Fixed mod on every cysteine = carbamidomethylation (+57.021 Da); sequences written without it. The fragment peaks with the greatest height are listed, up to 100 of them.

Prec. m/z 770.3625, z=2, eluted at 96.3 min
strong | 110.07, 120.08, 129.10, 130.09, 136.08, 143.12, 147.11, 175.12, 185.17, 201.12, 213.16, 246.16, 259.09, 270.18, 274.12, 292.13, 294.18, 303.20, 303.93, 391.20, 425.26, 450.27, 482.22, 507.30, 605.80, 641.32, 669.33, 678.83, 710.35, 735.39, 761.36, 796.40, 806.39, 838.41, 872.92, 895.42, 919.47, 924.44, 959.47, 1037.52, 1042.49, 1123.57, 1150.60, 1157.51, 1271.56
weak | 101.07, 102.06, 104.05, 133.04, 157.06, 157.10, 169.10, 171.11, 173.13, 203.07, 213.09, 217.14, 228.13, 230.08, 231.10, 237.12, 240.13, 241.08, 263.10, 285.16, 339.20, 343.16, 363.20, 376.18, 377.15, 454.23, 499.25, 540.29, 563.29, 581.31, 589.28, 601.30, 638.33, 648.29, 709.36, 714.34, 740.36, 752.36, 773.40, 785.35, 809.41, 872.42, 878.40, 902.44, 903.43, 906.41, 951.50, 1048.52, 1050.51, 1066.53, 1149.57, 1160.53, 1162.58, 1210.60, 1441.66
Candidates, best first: {"EEASGFIHEDHLR": "high, 99%"}
Mods: none; Mass error: -0.6 ppm; Explained intensity: 23%; Bond coverage: 10 of 12; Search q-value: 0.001; Taxon: Mus musculus; Termini: one end was not made by the enzyme
What each peak is: a1 = 102.06, Imm-H = 110.07, Imm-F = 120.08, y1 = 175.12, a2 = 231.10, b2-H2O = 241.08, b2 = 259.09, int SGF-H2O = 274.12, int SGF = 292.13, y3 = 425.26, y4 = 540.29, y10²⁺ = 605.80, y11²⁺ = 641.32, y5 = 669.33, precursor-H2O²⁺ = 761.36, y6 = 806.39, y7-NH3 = 902.44, y7-NH3 13C = 903.43, y7 = 919.47, y8-H2O = 1048.52, y8 = 1066.53, y9 = 1123.57, y10 = 1210.60

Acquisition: The sample derives from Mus musculus. Experimental condition: genotype: wild type; health: healthy. Protease for the digest: trypsin. Which instrument and fragmentation? Q Exactive HF-X and HCD.